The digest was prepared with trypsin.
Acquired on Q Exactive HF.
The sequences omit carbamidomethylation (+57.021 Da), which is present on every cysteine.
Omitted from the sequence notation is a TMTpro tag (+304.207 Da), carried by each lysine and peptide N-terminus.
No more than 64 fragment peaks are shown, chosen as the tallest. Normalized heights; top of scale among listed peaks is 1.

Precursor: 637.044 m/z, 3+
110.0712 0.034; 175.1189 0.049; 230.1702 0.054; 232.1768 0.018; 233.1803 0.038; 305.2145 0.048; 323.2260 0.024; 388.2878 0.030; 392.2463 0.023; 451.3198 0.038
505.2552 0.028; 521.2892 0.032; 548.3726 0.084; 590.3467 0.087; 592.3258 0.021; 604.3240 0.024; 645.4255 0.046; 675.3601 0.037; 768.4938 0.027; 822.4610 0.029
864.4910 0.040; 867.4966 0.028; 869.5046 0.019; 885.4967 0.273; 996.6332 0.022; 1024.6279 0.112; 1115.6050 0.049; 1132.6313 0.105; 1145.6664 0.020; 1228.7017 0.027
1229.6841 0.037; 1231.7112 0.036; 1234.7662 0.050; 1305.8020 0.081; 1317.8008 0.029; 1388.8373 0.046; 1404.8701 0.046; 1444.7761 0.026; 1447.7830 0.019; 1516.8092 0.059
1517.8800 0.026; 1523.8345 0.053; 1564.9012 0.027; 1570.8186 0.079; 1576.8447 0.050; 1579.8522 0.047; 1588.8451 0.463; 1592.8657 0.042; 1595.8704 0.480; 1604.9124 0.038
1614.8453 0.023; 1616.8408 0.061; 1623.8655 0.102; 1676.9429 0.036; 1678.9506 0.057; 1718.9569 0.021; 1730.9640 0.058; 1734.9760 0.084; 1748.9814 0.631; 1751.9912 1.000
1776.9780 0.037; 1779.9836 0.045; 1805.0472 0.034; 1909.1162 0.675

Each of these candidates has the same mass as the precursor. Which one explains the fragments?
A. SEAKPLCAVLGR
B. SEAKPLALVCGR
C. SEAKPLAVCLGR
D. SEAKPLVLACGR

Choice C, SEAKPLAVCLGR. For the b and y ions, the match counts are 13 for A, 14 for B, 16 for C and 12 for D.

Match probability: 0.99
Ions assigned:
1909.12,p
885.50,y8
1024.63,b4
1305.80,b7
1234.77,b6
175.12,y1
305.21,tag ion
1388.84,y10
1404.87,b8
675.36,y6
521.29,b2
1317.80,y9
505.26,y4
1564.90,b9
1517.88,y11
604.32,y5
392.25,b1
996.63,a4
592.33,b3